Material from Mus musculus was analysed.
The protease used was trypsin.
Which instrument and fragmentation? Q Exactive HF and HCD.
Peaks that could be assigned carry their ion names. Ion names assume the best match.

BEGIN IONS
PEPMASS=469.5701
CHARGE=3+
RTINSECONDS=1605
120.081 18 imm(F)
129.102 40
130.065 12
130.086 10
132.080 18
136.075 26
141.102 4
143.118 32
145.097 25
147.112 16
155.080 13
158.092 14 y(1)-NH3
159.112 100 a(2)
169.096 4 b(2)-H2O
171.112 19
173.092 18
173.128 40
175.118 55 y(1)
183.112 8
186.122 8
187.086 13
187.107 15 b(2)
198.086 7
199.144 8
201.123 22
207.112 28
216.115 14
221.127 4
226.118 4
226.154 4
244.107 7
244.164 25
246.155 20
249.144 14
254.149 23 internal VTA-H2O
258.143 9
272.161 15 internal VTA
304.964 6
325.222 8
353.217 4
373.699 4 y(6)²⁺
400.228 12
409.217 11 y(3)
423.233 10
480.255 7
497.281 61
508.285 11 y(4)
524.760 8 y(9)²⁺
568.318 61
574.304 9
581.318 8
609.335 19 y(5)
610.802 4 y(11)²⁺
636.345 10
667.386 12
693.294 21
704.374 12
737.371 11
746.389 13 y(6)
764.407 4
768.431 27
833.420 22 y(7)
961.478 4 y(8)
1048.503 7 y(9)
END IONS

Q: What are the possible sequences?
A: SVTASQSHTVSFR
Confidence in the match: almost certain, 98%
Could also be: none found

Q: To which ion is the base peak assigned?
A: m/z 159.112 corresponds to a(2), i.e. the first 2 residues (SV), charge 1+, minus CO.

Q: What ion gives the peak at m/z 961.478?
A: mz=961.478; ion=y(8); description=the last 8 residues (QSHTVSFR), charge 1+

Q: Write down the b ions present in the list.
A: b2.

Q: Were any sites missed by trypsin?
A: No site was missed.